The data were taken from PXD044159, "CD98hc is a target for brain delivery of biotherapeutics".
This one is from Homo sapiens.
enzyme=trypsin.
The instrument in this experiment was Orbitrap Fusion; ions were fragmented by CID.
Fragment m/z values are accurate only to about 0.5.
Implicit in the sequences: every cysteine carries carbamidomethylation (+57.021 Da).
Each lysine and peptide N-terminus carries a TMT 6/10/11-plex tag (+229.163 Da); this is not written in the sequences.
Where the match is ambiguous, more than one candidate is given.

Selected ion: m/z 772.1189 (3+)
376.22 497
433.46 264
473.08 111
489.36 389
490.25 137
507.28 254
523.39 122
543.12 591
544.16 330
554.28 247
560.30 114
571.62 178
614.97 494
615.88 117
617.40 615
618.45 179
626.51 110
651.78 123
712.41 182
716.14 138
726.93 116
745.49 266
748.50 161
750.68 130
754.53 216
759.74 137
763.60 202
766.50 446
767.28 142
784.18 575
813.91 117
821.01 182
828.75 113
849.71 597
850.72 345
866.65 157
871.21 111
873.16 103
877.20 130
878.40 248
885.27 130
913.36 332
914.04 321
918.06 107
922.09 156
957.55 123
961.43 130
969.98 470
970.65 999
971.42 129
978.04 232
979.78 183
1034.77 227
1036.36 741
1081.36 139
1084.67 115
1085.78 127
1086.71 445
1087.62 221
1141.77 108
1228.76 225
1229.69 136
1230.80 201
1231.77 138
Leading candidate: QAPVAAVFAGSPQLMGAIK 99%
Mods: only the fixed ones
Chemical formula: C100[13C]8H178N24[15N]2O27S
Theoretical neutral mass: 2313.3285 Da
Explained intensity: 48%
Cleavages seen: 10 of 18
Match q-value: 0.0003
Protein: Probable C-mannosyltransferase DPY19L4 (DPY19L4, Q7Z388)
Residues: 574-592
Taxon: Homo sapiens
Precursor neutral mass: 2313.335 Da
Order not fixed by the main ion series: Q1-V7, P12-L14
Fragment annotation:
376.22 497 y1
433.46 264 ?
473.08 111 ?
489.36 389 y2
490.25 137 y2 isotope
507.28 254 ?
523.39 122 ?
543.12 591 b9++
544.16 330 ?
554.28 247 ?
560.30 114 y3
571.62 178 b10++
614.97 494 b11++
615.88 117 ?
617.40 615 y4
618.45 179 y4 isotope
626.51 110 ?
651.78 123 y11++
712.41 182 ?
716.14 138 ?
726.93 116 ?
745.49 266 ?
748.50 161 y5
750.68 130 ?
754.53 216 ?
759.74 137 ?
763.60 202 ?
766.50 446 precursor-H2O+++
767.28 142 ?
784.18 575 b14++
813.91 117 ?
821.01 182 ?
828.75 113 ?
849.71 597 b15++
850.72 345 ?
866.65 157 b7
871.21 111 ?
873.16 103 ?
877.20 130 ?
878.40 248 ?
885.27 130 ?
913.36 332 b17++
914.04 321 ?
918.06 107 ?
922.09 156 ?
957.55 123 ?
961.43 130 ?
969.98 470 b18++
970.65 999 ?
971.42 129 ?
978.04 232 ?
979.78 183 ?
1034.77 227 ?
1036.36 741 ?
1081.36 139 ?
1084.67 115 b9
1085.78 127 ?
1086.71 445 y8
1087.62 221 y8 isotope
1141.77 108 b10
1228.76 225 b11
1229.69 136 b11 isotope
1230.80 201 y10
1231.77 138 y10 isotope